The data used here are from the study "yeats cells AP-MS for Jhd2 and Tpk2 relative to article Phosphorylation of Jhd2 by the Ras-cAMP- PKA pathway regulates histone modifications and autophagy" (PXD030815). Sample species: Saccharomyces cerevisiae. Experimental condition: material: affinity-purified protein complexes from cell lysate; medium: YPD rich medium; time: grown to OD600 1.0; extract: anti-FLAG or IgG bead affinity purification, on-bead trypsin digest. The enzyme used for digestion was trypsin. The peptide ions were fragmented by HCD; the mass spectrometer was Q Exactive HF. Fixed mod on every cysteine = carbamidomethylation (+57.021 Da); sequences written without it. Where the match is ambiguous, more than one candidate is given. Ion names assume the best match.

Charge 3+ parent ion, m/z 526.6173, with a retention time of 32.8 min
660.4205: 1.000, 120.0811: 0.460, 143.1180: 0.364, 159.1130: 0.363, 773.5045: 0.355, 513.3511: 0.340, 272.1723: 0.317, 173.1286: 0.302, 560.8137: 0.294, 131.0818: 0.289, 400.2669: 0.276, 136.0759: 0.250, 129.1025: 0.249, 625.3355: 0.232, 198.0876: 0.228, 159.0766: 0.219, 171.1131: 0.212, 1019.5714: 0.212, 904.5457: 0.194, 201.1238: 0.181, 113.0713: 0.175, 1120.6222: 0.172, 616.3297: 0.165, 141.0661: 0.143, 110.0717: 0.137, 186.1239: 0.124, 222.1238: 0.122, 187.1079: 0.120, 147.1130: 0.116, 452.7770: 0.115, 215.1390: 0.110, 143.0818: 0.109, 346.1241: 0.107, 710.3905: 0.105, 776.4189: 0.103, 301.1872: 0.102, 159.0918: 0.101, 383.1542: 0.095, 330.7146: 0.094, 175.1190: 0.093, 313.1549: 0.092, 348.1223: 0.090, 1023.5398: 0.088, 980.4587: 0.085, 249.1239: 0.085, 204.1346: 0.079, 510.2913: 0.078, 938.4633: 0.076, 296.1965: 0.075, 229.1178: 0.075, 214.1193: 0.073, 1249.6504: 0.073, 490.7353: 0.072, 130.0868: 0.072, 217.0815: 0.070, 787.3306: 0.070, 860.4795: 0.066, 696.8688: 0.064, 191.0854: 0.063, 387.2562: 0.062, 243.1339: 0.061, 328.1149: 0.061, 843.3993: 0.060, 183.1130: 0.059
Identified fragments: 120.08 (imm(F)), 131.08 (a2), 141.07 (b2-H2O), 143.12 (int GL-CO), 159.08 (b2), 171.11 (int GL), 175.12 (y1), 198.09 (b3-H2O), 215.14 (int LE-CO), 217.08 (int TD), 243.13 (int LE), 272.17 (y2), 328.11 (int ETD-H2O), 330.71 (y5 2+), 346.12 (int ETD), 348.12 (int TDM), 387.26 (y6 2+), 400.27 (y3), 452.78 (y7 2+), 510.29 (y8 2+), 513.35 (y4), 560.81 (y9 2+), 616.33 (y10-H2O 2+), 625.34 (y10 2+), 660.42 (y5), 710.39 (y12 2+), 773.50 (y6), 787.33 (b8-H2O), 904.55 (y7), 1019.57 (y8), 1120.62 (y9)
Peptide candidates: {"GTGLETDMIFLKPR": "99%"}
Mods: none
Theoretical neutral mass: 1576.8283 Da
Mass error: +1.1 ppm
Share of listed intensity explained: 63%
Protein: Nuclear polyadenylated RNA-binding protein 3 (NAB3, P38996)
Location: 477-490
Neutral mass: 1576.830 Da
Order not shown by the fragments: G1-T2, G3-L4